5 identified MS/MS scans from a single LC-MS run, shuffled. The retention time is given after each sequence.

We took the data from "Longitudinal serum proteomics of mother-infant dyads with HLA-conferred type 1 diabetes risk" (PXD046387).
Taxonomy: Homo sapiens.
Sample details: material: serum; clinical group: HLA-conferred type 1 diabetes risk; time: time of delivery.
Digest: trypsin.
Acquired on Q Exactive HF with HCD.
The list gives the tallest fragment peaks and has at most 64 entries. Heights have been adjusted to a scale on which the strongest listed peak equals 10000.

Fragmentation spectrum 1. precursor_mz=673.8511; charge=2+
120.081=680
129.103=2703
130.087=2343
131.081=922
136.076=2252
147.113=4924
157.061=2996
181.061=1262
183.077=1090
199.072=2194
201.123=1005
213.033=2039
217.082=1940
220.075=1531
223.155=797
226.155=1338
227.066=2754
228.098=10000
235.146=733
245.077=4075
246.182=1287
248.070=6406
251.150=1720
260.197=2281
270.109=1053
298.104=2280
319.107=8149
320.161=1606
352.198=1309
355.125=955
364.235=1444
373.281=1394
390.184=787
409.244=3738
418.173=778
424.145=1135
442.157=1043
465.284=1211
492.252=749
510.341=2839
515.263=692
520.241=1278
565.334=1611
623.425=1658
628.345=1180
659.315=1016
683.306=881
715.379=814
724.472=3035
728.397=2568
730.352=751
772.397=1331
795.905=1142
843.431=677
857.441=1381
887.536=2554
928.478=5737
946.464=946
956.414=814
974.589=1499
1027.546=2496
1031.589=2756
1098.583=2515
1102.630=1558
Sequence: EDAGSYTLHIIK, near certain
Peaks accounted for: 129.103: y1-H2O+; 130.087: y1-NH3+; 136.076: imm(Y); 147.113: y1+; 217.082: a2+; 227.066: b2-H2O+; 245.077: b2+; 260.197: y2+; 298.104: b3-H2O+; 352.198: internal TLH; 355.125: b4-H2O+; 364.235: internal LHI; 373.281: y3+; 442.157: b5-H2O+; 465.284: internal TLHI; 510.341: y4+; 515.263: internal YTLH; 623.425: y5+; 724.472: y6+; 887.536: y7+; 956.414: b9-H2O+; 1031.589: y9+; 1102.630: y10+
Further peaks fit a co-eluting peptide: SC(+57.02)AVAEYGVYVK, 2+, precursor 673.33. Ions: 246.182: y2+; 248.070: b2+; 319.107: b3+; 409.244: y3+; 418.173: b4+; 565.334: y5+; 728.397: y6+; 857.441: y7+; 928.478: y8+; 1027.546: y9+; 1098.583: y10+
Retention time: 24.2 min

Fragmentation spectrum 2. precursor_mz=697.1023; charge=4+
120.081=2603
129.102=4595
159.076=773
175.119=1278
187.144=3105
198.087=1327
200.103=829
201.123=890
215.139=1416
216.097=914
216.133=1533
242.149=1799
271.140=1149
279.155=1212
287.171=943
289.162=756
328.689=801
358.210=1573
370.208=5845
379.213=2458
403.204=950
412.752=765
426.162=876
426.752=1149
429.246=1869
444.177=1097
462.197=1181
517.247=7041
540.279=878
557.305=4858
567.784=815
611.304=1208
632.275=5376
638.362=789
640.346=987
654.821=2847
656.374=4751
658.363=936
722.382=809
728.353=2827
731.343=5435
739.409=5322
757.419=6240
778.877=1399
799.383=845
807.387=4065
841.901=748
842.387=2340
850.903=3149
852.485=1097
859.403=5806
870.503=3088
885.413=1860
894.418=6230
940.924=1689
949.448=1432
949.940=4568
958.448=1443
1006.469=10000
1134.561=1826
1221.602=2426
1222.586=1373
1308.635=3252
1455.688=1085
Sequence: TGKAAQVTIQSSGTFSSKFQVDNNNR, near certain
Peaks accounted for: 120.081: imm(F); 159.076: b2+; 175.119: y1+; 187.144: internal TI-CO; 198.087: internal QS-H2O; 200.103: internal AQ; 201.123: internal VT; 215.139: internal TI; 216.097: internal QS; 216.133: internal SK; 242.149: internal IQ; 271.140: internal AAQ; 279.155: b6++; 287.171: b3+; 289.162: y2+; 328.689: b7++; 358.210: b4+; 370.208: b8-H2O++; 379.213: b8++; 403.204: y3+; 426.752: b9-H2O++; 429.246: b5+; 517.247: y4+; 540.279: b6-NH3+; 557.305: b6+; 567.784: y9++; 611.304: y10++; 632.275: y5+; 638.362: b7-H2O+; 654.821: y11++; 656.374: b7+; 728.353: y12++; 731.343: y6+; 739.409: b8-H2O+; 757.419: b8+; 778.877: y13++; 807.387: y14++; 841.901: y15-H2O++; 850.903: y15++; 859.403: y7+; 870.503: b9+; 885.413: y16-H2O++; 894.418: y16++; 949.448: y17-H2O++; 949.940: y17-NH3++; 958.448: y17++; 1006.469: y8+; 1134.561: y9+; 1221.602: y10+; 1308.635: y11+; 1455.688: y12+
Retention time: 21.3 min

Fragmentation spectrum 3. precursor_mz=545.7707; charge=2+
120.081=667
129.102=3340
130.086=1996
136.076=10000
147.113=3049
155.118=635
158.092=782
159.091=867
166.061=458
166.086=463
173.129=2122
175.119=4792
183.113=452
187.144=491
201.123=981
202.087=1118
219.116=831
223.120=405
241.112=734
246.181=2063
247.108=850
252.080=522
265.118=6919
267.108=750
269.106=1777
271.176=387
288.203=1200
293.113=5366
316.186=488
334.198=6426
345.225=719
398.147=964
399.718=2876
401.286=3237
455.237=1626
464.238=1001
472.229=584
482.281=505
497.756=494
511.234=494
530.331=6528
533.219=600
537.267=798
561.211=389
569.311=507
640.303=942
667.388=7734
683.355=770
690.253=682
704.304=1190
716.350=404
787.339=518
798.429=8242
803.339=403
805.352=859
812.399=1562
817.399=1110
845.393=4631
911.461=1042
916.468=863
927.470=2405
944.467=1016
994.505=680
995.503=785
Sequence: YEMHELLR, near certain
Peaks accounted for: 136.076: imm(Y); 158.092: y1-NH3+; 175.119: y1+; 241.112: internal MH-CO; 265.118: a2+; 267.108: internal HE; 269.106: internal MH; 271.176: y2-NH3+; 288.203: y2+; 293.113: b2+; 334.198: y5++; 398.147: internal EMH; 399.718: y6++; 401.286: y3+; 455.237: y7-H2O++; 464.238: y7++; 511.234: internal MHEL; 530.331: y4+; 533.219: a4+; 561.211: b4+; 667.388: y5+; 690.253: b5+; 798.429: y6+; 803.339: b6+; 927.470: y7+
Further peaks fit a co-eluting peptide: WERPFEVK, 2+, precursor 545.79. Ions: 147.113: y1+; 246.181: y2+; 472.229: b3+; 716.350: b5+; 845.393: b6+; 944.467: b7+
Retention time: 18.7 min

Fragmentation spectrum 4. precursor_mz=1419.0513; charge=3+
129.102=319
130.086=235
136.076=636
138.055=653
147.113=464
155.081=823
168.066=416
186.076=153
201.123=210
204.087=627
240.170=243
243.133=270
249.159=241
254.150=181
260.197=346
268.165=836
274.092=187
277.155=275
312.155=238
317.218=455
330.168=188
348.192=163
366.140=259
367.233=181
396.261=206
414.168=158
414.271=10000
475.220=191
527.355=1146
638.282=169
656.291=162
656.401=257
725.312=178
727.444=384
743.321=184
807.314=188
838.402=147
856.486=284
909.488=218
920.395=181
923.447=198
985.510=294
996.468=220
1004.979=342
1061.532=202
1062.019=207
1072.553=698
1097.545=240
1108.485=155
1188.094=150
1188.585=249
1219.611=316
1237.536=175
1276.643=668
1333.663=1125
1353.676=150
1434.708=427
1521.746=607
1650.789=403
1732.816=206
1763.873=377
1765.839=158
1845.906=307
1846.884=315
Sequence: ELSYYSLEDLNNKYLYIAVTVIESTGGFSEEAEIPGIK, near certain
Peaks accounted for: 129.102: y1-H2O+; 130.086: y1-NH3+; 136.076: imm(Y); 147.113: y1+; 155.081: internal PG; 201.123: internal LS; 243.133: b2+; 249.159: internal YL-CO; 260.197: y2+; 268.165: internal IPG; 277.155: internal YL; 312.155: b3-H2O+; 317.218: y3+; 330.168: b3+; 348.192: internal YIA; 396.261: y4-H2O+; 414.168: internal SYY; 414.271: y4+; 475.220: b4-H2O+; 527.355: y5+; 638.282: b5-H2O+; 656.291: b5+; 656.401: y6+; 725.312: b6-H2O+; 727.444: y7+; 743.321: b6+; 838.402: b7-H2O+; 856.486: y8+; 923.447: b15++; 985.510: y9+; 996.468: b16-NH3++; 1004.979: b16++; 1061.532: b17++; 1072.553: y10+; 1188.094: b20-H2O++; 1188.585: b20-NH3++; 1219.611: y11+; 1276.643: y12+; 1333.663: y13+; 1434.708: y14+; 1521.746: y15+; 1650.789: y16+; 1732.816: b14+; 1763.873: y17+; 1845.906: b15+
Retention time: 41.0 min

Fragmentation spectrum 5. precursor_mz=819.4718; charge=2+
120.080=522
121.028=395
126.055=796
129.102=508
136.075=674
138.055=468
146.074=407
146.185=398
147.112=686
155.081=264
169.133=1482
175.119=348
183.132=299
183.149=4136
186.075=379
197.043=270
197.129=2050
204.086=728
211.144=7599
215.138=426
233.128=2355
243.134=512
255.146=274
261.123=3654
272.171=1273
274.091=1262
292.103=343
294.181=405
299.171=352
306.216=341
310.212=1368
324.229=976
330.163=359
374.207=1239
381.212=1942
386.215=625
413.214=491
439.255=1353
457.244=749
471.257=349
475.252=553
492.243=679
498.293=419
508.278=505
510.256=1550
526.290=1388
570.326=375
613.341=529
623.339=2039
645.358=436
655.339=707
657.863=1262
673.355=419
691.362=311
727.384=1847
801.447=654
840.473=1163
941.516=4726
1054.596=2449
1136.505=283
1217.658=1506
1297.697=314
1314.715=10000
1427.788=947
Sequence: LPIPYITINNLNPR, near certain
Peaks accounted for: 136.075: imm(Y); 175.119: y1+; 183.149: a2+; 197.129: internal IT-H2O; 211.144: b2+; 215.138: internal IT; 233.128: internal PY-CO; 255.146: y2-NH3+; 261.123: internal PY; 272.171: y2+; 306.216: b3-H2O+; 324.229: b3+; 374.207: internal IPY; 386.215: y3+; 471.257: y8++; 475.252: internal PYIT; 613.341: y5+; 657.863: y11++; 727.384: y6+; 840.473: y7+; 941.516: y8+; 1054.596: y9+; 1217.658: y10+; 1297.697: y11-NH3+; 1314.715: y11+; 1427.788: y12+
Retention time: 35.8 min